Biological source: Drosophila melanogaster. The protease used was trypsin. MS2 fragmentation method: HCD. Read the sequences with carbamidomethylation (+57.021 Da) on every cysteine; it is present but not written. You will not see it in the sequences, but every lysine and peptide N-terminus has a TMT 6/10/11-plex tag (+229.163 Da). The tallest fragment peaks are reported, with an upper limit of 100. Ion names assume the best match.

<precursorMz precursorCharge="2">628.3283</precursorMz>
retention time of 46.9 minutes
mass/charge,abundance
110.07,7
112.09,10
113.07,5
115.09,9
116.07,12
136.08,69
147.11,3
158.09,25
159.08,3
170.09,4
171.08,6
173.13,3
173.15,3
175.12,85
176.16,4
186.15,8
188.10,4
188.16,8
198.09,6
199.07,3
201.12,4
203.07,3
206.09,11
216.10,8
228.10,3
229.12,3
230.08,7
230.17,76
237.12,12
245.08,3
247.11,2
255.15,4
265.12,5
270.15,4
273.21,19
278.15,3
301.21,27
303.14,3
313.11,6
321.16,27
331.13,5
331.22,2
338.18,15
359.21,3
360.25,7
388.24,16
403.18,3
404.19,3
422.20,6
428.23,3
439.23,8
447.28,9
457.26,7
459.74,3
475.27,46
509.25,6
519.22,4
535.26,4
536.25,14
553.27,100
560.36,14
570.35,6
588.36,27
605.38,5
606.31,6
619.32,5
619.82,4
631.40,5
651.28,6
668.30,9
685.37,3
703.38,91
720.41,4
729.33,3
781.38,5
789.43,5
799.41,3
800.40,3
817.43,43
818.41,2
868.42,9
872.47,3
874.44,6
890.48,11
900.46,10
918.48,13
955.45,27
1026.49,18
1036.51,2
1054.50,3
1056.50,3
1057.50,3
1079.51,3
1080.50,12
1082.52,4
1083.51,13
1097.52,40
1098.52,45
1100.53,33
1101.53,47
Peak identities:
- 553.27: y4
- 703.38: b5
- 175.12: y1
- 230.17: intact tag
- 136.08: imm(Y)
- 475.27: b3
- 817.43: b6
- 321.16: y2-NH3
- 301.21: b1
- 955.45: y8
- 588.36: b4
- 158.09: y1-NH3
- 273.21: a1
- 388.24: b2
- 338.18: y2
- 560.36: a4
- 536.25: y4-NH3
- 918.48: b7
- 237.12: internal-TY-CO
- 890.48: a7
- 112.09: imm(R-NH3)
- 900.46: b7-H2O
- 447.28: a3
- 868.42: y7
- 668.30: y5
- 216.10: internal-NT
- 439.23: y3
- 230.08: internal-DN
- 457.26: b3-H2O
- 360.25: a2
- 198.09: internal-NT-H2O
- 651.28: y5-NH3
- 422.20: y3-NH3
- 313.11: internal-DNT-H2O
- 570.35: b4-H2O
- 619.32: prec-H2O++
- 331.13: internal-DNT
- 781.38: y6
- 265.12: internal-TY
- 789.43: a6
- 201.12: internal-SI
- 188.10: internal-NT-CO
- 619.82: prec-NH3++
- 535.26: y4-H2O
- 173.13: internal-SI-CO
- 685.37: b5-H2O
- 800.40: b6-NH3
- 799.41: b6-H2O
- 403.18: internal-SSID
- 229.12: internal-ID
- 247.11: internal-TY-H2O
Peptide candidates:
  ASSIDNTYR - 99%
Monoisotopic mass: 1254.6407 Da
Backbone bonds with an ion: 8 of 8
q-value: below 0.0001
From protein: tRNA (guanine(37)-N(1))-methyltransferase (CG32281, Q8IRE4)
Taxon: Drosophila melanogaster
Order not shown by the fragments: none